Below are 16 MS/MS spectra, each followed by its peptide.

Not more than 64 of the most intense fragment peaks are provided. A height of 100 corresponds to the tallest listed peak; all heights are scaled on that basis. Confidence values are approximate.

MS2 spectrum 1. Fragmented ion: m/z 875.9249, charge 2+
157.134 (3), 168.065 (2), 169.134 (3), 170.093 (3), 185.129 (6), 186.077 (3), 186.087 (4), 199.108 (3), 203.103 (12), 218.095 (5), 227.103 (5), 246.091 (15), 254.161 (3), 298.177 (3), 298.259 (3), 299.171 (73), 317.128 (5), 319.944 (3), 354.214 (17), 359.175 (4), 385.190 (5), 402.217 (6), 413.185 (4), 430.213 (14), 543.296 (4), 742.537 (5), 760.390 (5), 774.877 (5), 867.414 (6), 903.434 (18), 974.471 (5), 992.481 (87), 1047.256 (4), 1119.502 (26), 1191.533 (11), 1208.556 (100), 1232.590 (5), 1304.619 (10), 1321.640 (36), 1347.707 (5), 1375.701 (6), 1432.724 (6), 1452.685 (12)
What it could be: {"LANMISEPRISYGNDA": "90%"}
Mods: none
Precursor error: -0.2 ppm
Observed mass: 1749.835 Da
Order taken from the database: L1-A2, S6-E7, P8-Y12, N14-A16
Explained peaks: a2 at 157.134; b2 at 185.129; int AN at 186.087; int EP-CO at 199.108; int NM-CO at 218.095; int EP at 227.103; int NM at 246.091; int PR at 254.161; b3 at 299.171; int ANM at 317.128; int NMI at 359.175; a4 at 402.217; b4-NH3 at 413.185; b4 at 430.213; b5 at 543.296; p-NH3^2 at 867.414; y9-H2O at 974.471; y9 at 992.481; y11-NH3 at 1191.533; y11 at 1208.556; y12-NH3 at 1304.619; y12 at 1321.640; a12 at 1347.707; b12 at 1375.701; b13 at 1432.724; y13 at 1452.685

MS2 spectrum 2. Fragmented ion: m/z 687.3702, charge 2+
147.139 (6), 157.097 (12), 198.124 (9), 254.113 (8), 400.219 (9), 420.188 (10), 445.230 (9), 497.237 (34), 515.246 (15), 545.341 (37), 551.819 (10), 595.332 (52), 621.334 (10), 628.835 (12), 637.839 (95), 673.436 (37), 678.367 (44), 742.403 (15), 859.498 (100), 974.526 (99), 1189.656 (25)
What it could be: {"PSSKDGEKSAIRV": "90%"}
Mods: none
Precursor error: -3.8 ppm
Observed mass: 1372.726 Da
Order taken from the database: P1-S2, G6-E7, S9-R12
Explained peaks: a2 at 157.097; b3-H2O at 254.113; b4 at 400.219; b5-H2O at 497.237; b5 at 515.246; y5 at 545.341; y10^2 at 551.819; y11^2 at 595.332; b12^2 at 628.835; y6 at 673.436; p-H2O^2 at 678.367; y8 at 859.498; y9 at 974.526; y11 at 1189.656

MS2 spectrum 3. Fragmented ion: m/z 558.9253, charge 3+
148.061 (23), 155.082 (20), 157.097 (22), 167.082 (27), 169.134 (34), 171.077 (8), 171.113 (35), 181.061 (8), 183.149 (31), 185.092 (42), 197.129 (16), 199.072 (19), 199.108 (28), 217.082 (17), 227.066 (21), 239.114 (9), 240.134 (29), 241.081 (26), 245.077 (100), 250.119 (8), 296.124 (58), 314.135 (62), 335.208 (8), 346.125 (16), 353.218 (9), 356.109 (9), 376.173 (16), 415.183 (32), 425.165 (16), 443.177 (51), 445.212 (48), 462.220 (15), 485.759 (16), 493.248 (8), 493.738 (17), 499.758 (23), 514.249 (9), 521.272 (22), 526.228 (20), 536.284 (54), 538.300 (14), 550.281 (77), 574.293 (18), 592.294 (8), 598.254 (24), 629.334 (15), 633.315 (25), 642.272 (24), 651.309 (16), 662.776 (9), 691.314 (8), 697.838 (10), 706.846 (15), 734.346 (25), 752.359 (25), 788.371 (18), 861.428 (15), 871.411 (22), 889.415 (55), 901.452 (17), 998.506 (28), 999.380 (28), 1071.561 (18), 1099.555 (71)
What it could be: {"TPTDVTHHPIPSEED": "98%"}
Mods: none
Precursor error: +0.5 ppm
Observed mass: 1673.754 Da
Order taken from the database: T1-P2, T3-D4, T6-H7, P11-E13, E14-D15
Explained peaks: a2 at 171.113; b2 at 199.108; y2-H2O at 245.077; int PTD-H2O at 296.124; int PTD at 314.135; int SEE at 346.125; int THH at 376.173; b4 at 415.183; int PSEE at 443.177; b8^2 at 445.212; b9^2 at 493.738; b5 at 514.249; b10^2 at 550.281; b12-H2O^2 at 633.315; int PTDVTH at 651.309; b13-H2O^2 at 697.838; b13^2 at 706.846; b7-H2O at 734.346; b7 at 752.359; a8 at 861.428; b8-H2O at 871.411; b8 at 889.415; a10 at 1071.561; b10 at 1099.555

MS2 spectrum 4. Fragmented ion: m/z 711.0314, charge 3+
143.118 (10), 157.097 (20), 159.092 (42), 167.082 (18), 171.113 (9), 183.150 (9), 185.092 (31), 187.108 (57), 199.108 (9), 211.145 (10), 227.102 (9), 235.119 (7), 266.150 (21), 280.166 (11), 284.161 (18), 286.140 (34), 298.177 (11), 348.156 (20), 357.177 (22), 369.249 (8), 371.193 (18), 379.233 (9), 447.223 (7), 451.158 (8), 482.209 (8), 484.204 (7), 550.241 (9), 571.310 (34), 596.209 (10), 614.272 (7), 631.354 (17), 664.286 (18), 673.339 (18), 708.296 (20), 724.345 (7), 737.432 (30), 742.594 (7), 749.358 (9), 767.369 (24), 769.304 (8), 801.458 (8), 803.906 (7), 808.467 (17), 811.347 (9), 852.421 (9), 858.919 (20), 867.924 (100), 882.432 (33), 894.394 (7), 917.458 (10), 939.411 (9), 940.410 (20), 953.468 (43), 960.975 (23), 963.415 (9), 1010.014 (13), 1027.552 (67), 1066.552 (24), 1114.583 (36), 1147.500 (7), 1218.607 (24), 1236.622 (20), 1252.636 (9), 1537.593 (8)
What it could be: {"LPSVPEQEHSPEAVQSQRL": "90%"}
Mods: none
Precursor error: +0.9 ppm
Observed mass: 2130.072 Da
Order taken from the database: P5-H9, P11-E12, A13-V14, Q15-L19
Explained peaks: a2 at 183.150; b2 at 211.145; int PSV-H2O at 266.150; b3-H2O at 280.166; int PSV at 284.161; b3 at 298.177; b4-H2O at 379.233; int PEQE at 484.204; y5 at 631.354; y18^3 at 673.339; int PEQEHS at 708.296; y7 at 801.458; y15-H2O^2 at 858.919; y15^2 at 867.924; y16^2 at 917.458; y17^2 at 960.975; y9 at 1027.552; y10 at 1114.583

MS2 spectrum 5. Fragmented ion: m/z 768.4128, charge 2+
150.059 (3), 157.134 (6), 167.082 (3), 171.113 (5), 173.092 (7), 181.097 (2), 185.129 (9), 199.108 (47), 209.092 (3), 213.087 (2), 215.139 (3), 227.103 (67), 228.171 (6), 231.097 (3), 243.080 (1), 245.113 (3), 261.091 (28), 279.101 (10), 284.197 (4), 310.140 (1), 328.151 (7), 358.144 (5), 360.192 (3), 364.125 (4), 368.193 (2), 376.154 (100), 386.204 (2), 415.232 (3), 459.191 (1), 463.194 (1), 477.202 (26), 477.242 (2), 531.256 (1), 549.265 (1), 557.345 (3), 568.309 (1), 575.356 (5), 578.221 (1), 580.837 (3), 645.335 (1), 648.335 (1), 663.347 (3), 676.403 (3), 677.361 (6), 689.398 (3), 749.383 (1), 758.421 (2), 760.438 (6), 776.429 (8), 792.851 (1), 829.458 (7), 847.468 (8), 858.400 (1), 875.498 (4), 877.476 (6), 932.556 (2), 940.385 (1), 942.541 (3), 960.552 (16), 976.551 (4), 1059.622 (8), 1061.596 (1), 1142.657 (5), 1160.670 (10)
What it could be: {"AIVKYNASLVTPEM": "99%"}
Mods: none
Precursor error: +2.9 ppm
Observed mass: 1534.811 Da
Order taken from the database: A1-I2, K4-Y5
Explained peaks: y1 at 150.059; a2 at 157.134; int TP-CO at 171.113; int TP-H2O at 181.097; b2 at 185.129; int TP at 199.108; int PE-H2O at 209.092; int PE at 227.103; int VK at 228.171; y2-H2O at 261.091; y2 at 279.101; b3 at 284.197; int TPE-H2O at 310.140; int TPE at 328.151; y3-H2O at 358.144; y3 at 376.154; int NASL at 386.204; b8-H2O^2 at 415.232; y4-H2O at 459.191; y4 at 477.202; int KYNA at 477.242; b5-H2O at 557.345; b5 at 575.356; b11^2 at 580.837; b6 at 689.398; b7 at 760.438; b8-H2O at 829.458; b8 at 847.468; a9 at 932.556; b9-H2O at 942.541; b9 at 960.552; b10 at 1059.622; b11-H2O at 1142.657; b11 at 1160.670

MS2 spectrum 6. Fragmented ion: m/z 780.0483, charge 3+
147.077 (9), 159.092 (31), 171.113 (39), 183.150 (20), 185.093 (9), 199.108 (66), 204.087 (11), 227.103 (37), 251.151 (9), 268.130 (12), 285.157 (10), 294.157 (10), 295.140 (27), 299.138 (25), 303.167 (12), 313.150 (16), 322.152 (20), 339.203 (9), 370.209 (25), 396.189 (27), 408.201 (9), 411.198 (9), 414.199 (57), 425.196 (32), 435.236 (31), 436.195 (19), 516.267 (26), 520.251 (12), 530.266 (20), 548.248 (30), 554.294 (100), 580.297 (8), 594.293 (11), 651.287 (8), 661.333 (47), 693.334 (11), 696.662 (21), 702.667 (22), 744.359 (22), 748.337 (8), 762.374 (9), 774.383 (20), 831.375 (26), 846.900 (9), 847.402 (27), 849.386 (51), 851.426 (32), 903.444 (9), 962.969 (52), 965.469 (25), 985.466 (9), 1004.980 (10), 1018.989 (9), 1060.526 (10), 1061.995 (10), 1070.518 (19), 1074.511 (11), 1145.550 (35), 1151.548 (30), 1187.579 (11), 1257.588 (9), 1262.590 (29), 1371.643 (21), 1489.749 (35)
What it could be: {"TPSQPNSHPIQWNAPEPSHIT": "90%"}
Mods: none
Precursor error: +4.0 ppm
Observed mass: 2337.123 Da
Order taken from the database: T1-P2, S3-Q4, P5-H8, P9-I10, A14-E16, P17-S18, H19-T21
Explained peaks: imm. W at 159.092; a2 at 171.113; int PS at 185.093; b2 at 199.108; int PE at 227.103; int HI at 251.151; b3-H2O at 268.130; int PSQ-H2O at 295.140; int PSQ at 313.150; int SHP at 322.152; int PIQ at 339.203; y3 at 370.209; b4-H2O at 396.189; b4 at 414.199; b8^2 at 425.196; int SHPI at 435.236; int PNSH at 436.195; b10^2 at 530.266; int PEPSH at 548.248; y5 at 554.294; b11^2 at 594.293; int PEPSHI at 661.333; b13^2 at 744.359; y7-H2O at 762.374; b8-H2O at 831.375; b8 at 849.386; y8 at 851.426; y17^2 at 962.969; y9 at 965.469; y19-NH3^2 at 1061.995; y19^2 at 1070.518; y10 at 1151.548; b11 at 1187.579; y11-NH3 at 1262.590; y13 at 1489.749

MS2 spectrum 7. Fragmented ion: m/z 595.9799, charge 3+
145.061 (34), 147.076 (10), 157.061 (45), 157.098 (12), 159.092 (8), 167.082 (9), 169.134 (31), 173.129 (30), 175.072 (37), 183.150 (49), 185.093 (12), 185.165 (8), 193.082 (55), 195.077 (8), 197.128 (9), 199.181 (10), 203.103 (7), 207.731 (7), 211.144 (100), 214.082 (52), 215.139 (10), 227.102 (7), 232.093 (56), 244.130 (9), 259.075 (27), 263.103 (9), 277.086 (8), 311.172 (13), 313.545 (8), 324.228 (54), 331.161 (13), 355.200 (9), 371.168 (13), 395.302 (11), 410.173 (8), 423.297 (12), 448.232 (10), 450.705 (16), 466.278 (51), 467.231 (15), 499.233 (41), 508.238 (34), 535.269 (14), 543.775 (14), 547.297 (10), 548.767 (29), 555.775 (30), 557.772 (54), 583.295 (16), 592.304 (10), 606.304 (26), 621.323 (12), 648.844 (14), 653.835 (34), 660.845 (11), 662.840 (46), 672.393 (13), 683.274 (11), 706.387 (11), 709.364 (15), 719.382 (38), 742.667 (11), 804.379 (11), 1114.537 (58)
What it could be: {"EM(ox)YKVHNPVPLIVGSS": "99%"}
Mods: oxidation on M2
Precursor error: +2.7 ppm
Observed mass: 1784.918 Da
Order taken from the database: E1-M2, Y3-H6, N7-P8, V13-G14
Explained peaks: int GS at 145.061; int VG at 157.098; int PV-CO at 169.134; y2-H2O at 175.072; int PL-CO at 183.150; y2 at 193.082; int PV at 197.128; int PL at 211.144; y3-H2O at 232.093; int VGS at 244.130; b2-H2O at 259.075; b2 at 277.086; int NPV at 311.172; int PLI at 324.228; y4-H2O at 331.161; int VPLI at 423.297; int VHNP at 448.232; b7-H2O^2 at 450.705; b8-H2O^2 at 499.233; b8^2 at 508.238; b9-H2O^2 at 548.767; b9^2 at 557.772; b10^2 at 606.304; b11-H2O^2 at 653.835; b11^2 at 662.840; y7 at 672.393; b12^2 at 719.382; b6 at 804.379; b9 at 1114.537

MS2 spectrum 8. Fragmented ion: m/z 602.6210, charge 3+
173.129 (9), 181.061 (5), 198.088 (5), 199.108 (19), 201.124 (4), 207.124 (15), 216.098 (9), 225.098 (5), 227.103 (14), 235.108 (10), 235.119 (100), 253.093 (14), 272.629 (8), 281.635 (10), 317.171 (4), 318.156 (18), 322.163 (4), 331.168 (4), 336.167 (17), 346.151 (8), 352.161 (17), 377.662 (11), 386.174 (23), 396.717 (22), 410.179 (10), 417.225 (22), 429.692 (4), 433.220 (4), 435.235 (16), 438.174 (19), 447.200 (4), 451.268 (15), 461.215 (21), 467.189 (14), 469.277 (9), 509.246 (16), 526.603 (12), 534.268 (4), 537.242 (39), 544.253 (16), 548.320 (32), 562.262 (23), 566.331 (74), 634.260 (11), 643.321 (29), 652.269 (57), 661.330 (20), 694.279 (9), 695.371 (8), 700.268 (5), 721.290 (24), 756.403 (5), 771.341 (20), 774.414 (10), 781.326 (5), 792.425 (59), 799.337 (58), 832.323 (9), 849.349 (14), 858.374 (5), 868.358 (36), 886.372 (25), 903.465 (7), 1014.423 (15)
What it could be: {"GQDHVDFSQPEPHTVL": "99%"}
Mods: none
Precursor error: +1.7 ppm
Observed mass: 1804.841 Da
Order taken from the database: G1-H4, H13-L16
Explained peaks: int TV-CO at 173.129; int SQ-H2O at 198.088; int PE-CO at 199.108; int TV at 201.124; int PH-CO at 207.124; int SQ at 216.098; int DH-CO at 225.098; int PE at 227.103; int FS at 235.108; int PH at 235.119; int DH at 253.093; int PHT-H2O at 318.156; int PHT at 336.167; int DHV at 352.161; y7^2 at 396.717; a4 at 410.179; int PHTV at 435.235; b4 at 438.174; y4-H2O at 451.268; int PEPH at 461.215; int DHVD at 467.189; y4 at 469.277; a5 at 509.246; b5 at 537.242; y5-H2O at 548.320; int PEPHT at 562.262; y5 at 566.331; b6-H2O at 634.260; b6 at 652.269; int PEPHTV at 661.330; y6 at 695.371; a7 at 771.341; y7-H2O at 774.414; b7-H2O at 781.326; y7 at 792.425; b7 at 799.337; a8 at 858.374; b8-H2O at 868.358; b8 at 886.372; y8-NH3 at 903.465; b9 at 1014.423

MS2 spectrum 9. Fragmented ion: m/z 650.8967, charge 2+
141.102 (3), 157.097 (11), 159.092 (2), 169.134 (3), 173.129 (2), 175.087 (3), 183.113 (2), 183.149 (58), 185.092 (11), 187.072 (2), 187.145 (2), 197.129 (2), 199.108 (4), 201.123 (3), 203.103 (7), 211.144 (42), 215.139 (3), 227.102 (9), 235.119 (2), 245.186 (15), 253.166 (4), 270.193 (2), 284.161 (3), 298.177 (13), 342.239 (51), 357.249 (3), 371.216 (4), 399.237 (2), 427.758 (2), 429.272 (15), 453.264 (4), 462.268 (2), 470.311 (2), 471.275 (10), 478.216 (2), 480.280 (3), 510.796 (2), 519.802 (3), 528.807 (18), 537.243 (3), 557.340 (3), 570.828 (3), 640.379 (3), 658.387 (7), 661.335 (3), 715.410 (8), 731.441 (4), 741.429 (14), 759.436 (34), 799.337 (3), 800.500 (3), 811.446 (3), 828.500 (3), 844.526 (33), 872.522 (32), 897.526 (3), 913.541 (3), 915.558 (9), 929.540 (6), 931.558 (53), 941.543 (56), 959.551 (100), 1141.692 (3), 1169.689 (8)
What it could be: {"IRTVSTTISPLL": "99%"}
Mods: none
Precursor error: +2.0 ppm
Observed mass: 1299.779 Da
Order taken from the database: I1-R2, T3-V4
Explained peaks: int SP-CO at 157.097; int TV-CO at 173.129; int TV-H2O at 183.113; int PL-CO at 183.149; int SP at 185.092; int TI-CO at 187.145; int TI-H2O at 197.129; int TV at 201.123; int TT at 203.103; int PL at 211.144; int TI at 215.139; y2 at 245.186; b2-NH3 at 253.166; b2 at 270.193; int ISP at 298.177; y3 at 342.239; b7-H2O^2 at 371.216; b8-H2O^2 at 427.758; y4 at 429.272; b4 at 470.311; b9-H2O^2 at 471.275; b9^2 at 480.280; b10-H2O^2 at 519.802; b10^2 at 528.807; b5 at 557.340; b6-H2O at 640.379; b6 at 658.387; a7 at 731.441; b7-H2O at 741.429; b7 at 759.436; a8 at 844.526; b8 at 872.522; a9 at 931.558; b9-H2O at 941.543; b9 at 959.551; a11 at 1141.692; b11 at 1169.689

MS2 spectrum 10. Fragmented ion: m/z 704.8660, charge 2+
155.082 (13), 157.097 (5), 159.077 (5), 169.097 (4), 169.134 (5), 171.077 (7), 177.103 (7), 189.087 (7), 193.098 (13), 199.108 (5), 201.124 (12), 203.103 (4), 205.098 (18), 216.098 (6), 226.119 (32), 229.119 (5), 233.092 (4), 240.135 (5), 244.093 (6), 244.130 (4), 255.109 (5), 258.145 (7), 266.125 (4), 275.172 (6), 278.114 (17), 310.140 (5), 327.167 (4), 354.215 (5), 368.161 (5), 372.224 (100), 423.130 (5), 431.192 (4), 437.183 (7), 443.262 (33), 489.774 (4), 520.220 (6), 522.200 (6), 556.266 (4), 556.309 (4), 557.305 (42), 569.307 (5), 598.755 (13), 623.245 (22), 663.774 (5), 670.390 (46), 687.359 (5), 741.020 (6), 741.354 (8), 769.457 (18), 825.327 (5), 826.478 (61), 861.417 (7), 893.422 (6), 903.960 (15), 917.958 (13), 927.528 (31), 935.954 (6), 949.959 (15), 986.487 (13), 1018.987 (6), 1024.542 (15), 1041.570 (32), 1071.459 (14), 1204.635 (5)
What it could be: {"FGYNTGVINAPQK": "99%"}
Mods: none
Precursor error: +2.0 ppm
Observed mass: 1407.717 Da
Order taken from the database: F1-G2, Q12-K13
Explained peaks: int GV at 157.097; int TG at 159.077; int AP at 169.097; a2 at 177.103; b2 at 205.098; int NT at 216.098; int PQ at 226.119; y2-NH3 at 258.145; y2 at 275.172; int YN at 278.114; y3-H2O at 354.215; b3 at 368.161; y3 at 372.224; y4 at 443.262; y5 at 557.305; b6-NH3 at 623.245; y6 at 670.390; y7 at 769.457; y8 at 826.478; y9 at 927.528; y10-NH3 at 1024.542; y10 at 1041.570; y11 at 1204.635

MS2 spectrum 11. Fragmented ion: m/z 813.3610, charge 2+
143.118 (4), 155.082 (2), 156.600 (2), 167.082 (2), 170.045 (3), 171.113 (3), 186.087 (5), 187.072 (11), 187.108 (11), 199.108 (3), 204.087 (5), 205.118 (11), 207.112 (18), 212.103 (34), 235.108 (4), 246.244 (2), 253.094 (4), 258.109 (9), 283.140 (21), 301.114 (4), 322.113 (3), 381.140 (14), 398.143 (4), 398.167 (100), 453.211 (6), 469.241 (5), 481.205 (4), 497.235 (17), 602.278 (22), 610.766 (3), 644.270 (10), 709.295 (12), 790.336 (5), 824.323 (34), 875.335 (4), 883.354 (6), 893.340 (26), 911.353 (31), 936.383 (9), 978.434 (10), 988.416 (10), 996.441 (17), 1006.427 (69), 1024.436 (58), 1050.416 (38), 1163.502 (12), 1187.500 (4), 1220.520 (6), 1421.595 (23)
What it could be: {"SFSSYHDSIPNADVS": "90%"}
Mods: none
Precursor error: +4.3 ppm
Observed mass: 1624.707 Da
Order taken from the database: S1-F2, S3-H6, P10-D13, V14-S15
Explained peaks: int NA at 186.087; int AD at 187.072; y2-H2O at 187.108; y2 at 205.118; a2 at 207.112; int PN at 212.103; b2 at 235.108; int HD at 253.094; int PNA at 283.140; int NAD at 301.114; int PNAD at 398.167; int HDSI at 453.211; int PNADV at 497.235; y6 at 602.278; b6 at 709.295; b7 at 824.323; a8 at 883.354; b8-H2O at 893.340; b8 at 911.353; a9 at 996.441; b9-H2O at 1006.427; b9 at 1024.436; b13 at 1421.595

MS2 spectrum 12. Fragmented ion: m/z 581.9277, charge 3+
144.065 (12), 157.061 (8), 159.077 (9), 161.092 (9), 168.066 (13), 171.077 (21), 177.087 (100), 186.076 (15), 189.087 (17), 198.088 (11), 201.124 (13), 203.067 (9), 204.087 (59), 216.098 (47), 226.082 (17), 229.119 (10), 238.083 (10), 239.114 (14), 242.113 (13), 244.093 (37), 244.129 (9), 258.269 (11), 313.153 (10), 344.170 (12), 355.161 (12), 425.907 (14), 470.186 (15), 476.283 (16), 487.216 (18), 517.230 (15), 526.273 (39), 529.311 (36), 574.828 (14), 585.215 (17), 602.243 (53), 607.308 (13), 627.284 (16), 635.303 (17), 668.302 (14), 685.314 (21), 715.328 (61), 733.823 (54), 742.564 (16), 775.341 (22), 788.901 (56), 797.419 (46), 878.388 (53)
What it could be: {"NEKDDLYKDSSGNTSA": "90%"}
Mods: none
Precursor error: +1.0 ppm
Observed mass: 1742.761 Da
Order taken from the database: N1-E2, K3-D4, K8-N13, S15-A16
Explained peaks: y2-H2O at 159.077; int TS-CO at 161.092; int TS-H2O at 171.077; y2 at 177.087; int TS at 189.087; int DL-CO at 201.124; int DS at 203.067; a2 at 216.098; b2-H2O at 226.082; int DL at 229.119; b2 at 244.093; int KD at 244.129; b3-NH3 at 355.161; b4-NH3 at 470.186; b4 at 487.216; b5-NH3 at 585.215; b5 at 602.243; b6 at 715.328; b13^2 at 733.823; b14-H2O^2 at 775.341; b7 at 878.388

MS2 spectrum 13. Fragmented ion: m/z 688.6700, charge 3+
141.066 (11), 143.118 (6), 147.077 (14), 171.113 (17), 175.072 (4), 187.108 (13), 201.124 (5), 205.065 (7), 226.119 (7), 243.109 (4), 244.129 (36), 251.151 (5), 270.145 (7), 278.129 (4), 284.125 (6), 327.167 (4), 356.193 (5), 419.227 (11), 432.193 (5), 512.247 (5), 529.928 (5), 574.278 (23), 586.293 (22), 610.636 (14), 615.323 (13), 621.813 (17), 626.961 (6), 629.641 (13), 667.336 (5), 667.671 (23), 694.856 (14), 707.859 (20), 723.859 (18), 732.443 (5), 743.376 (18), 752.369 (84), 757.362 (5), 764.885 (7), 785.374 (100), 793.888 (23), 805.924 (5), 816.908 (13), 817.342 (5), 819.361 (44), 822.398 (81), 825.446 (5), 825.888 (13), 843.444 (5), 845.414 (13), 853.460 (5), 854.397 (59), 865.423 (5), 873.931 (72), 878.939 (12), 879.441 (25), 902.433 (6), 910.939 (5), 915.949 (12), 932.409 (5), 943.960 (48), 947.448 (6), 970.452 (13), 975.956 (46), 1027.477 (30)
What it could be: {"IGM(ox)GGFAAARALSTRNDDPQ": "99%"}
Mods: oxidation on M3
Precursor error: +1.3 ppm
Observed mass: 2062.988 Da
Order taken from the database: A8-L12, S13-D18
Explained peaks: a2 at 143.118; y1 at 147.077; b2 at 171.113; y2-H2O at 226.119; y2 at 244.129; b5 at 432.193; p-CH4SO^3 at 667.336; y13^2 at 707.859; y14^2 at 743.376; y15^2 at 816.908; y16^2 at 845.414; y17-NH3^2 at 865.423; y17^2 at 873.931; b18-NH3^2 at 902.433; b18^2 at 910.939; y8 at 932.409; y19-CH4SO^2 at 943.960; y18^2 at 947.448; y19^2 at 975.956; y9-H2O at 1027.477

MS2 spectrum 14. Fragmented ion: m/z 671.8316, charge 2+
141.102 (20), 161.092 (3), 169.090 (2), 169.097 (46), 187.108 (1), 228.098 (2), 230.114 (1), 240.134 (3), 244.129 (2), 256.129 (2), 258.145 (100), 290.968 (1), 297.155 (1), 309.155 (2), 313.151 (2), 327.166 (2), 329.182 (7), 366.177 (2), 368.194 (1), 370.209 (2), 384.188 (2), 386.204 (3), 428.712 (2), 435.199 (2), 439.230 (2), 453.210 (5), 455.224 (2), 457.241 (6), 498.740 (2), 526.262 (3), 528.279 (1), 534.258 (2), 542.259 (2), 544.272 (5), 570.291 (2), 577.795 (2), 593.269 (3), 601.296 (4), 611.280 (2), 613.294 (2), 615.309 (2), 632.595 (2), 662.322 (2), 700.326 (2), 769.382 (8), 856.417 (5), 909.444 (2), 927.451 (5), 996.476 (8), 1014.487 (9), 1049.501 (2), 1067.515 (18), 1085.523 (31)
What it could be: {"DKAAASGPASASAPAA": "99%"}
Mods: none
Precursor error: -2.8 ppm
Observed mass: 1341.649 Da
Order taken from the database: D1-K2, P8-A9
Explained peaks: int PA-CO at 141.102; y2 at 161.092; int PA at 169.097; int AAS at 230.114; y3-H2O at 240.134; b2 at 244.129; int PAS at 256.129; y3 at 258.145; b3-H2O at 297.155; int ASGP at 313.151; int PASA at 327.166; y4 at 329.182; b4-H2O at 368.194; b4 at 386.204; b10^2 at 428.712; b5-H2O at 439.230; b11-H2O^2 at 455.224; b5 at 457.241; b12-H2O^2 at 498.740; b6-H2O at 526.262; b13-H2O^2 at 534.258; b6 at 544.272; b7 at 601.296; b9 at 769.382; b10 at 856.417; b11-H2O at 909.444; b11 at 927.451; b12-H2O at 996.476; b12 at 1014.487; b13-H2O at 1067.515; b13 at 1085.523

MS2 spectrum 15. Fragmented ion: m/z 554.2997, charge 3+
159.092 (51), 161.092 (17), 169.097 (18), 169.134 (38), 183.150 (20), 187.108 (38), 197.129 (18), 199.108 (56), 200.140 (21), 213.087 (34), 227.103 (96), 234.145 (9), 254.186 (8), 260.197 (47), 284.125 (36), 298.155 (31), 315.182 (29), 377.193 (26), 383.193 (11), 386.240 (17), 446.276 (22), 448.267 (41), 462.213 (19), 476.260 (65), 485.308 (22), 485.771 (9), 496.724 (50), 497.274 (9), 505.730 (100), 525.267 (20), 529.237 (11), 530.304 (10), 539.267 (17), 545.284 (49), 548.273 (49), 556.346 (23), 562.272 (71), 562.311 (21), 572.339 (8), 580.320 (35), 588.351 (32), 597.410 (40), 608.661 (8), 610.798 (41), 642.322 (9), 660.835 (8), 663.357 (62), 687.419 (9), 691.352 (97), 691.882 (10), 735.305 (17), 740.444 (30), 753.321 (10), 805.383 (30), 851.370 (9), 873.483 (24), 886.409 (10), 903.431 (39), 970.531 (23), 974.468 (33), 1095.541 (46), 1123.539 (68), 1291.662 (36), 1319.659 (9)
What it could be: {"RYGVSQPDAVAAWKL": "99%"}
Mods: none
Precursor error: +2.4 ppm
Observed mass: 1659.877 Da
Order taken from the database: R1-G3, S5-Q6, K14-L15
Explained peaks: imm. W at 159.092; y2 at 260.197; int PDA at 284.125; b3 at 377.193; int PDAV at 383.193; y3 at 446.276; a4 at 448.267; b4 at 476.260; y9^2 at 485.771; int PDAVAA at 525.267; b5-H2O at 545.284; y5 at 588.351; a6 at 663.357; y6 at 687.419; b6 at 691.352; y8 at 873.483; b8-NH3 at 886.409; b8 at 903.431; y9 at 970.531; b9 at 974.468

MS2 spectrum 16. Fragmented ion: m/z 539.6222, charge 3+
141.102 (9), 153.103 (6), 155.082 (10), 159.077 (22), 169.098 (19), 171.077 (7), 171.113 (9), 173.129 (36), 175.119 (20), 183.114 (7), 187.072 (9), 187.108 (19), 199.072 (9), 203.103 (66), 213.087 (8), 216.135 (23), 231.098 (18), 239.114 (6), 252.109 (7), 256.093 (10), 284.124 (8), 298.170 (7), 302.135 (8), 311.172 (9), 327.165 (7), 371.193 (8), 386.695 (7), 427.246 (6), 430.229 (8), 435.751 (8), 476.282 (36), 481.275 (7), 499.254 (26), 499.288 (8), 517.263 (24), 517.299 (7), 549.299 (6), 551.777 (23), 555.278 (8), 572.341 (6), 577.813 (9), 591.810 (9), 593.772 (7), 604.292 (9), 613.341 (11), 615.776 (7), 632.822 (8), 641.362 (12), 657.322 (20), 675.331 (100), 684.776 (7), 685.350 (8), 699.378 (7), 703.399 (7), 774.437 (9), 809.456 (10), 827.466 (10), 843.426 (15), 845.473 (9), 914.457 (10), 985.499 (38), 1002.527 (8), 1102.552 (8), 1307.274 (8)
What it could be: {"SASKTEAPAAAKSLTSP": "99%"}
Mods: none
Precursor error: +1.9 ppm
Observed mass: 1615.845 Da
Order taken from the database: S1-A2, S3-E6, K12-T15, S16-P17
Explained peaks: b2 at 159.077; y2 at 203.103; int TEA-H2O at 284.124; int TEA at 302.135; int APAA at 311.172; b8^2 at 386.695; int KTEA at 430.229; b13-H2O^2 at 591.810; b6 at 604.292; b7-H2O at 657.322; b7 at 675.331; y7 at 703.399; y8 at 774.437; y9-H2O at 827.466; b9 at 843.426; y9 at 845.473; b10 at 914.457; b11 at 985.499

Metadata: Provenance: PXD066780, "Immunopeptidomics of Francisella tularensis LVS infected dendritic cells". The study identifies MHC class II peptides from Francisella tularensis presented by mouse bone marrow-derived dendritic cells infected with the LVS strain or its dsbA deletion mutant, with lipopolysaccharide-stimulated uninfected cells as controls. It also compares the proteomes of in vitro cultured LVS and LVS dsbA mutant bacteria by label-free quantitation. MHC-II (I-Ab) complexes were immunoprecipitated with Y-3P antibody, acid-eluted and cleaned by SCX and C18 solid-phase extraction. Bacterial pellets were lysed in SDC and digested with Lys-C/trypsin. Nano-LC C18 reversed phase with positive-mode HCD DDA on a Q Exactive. Undigested sample; no protease applied. Mass spectrometer: Q Exactive.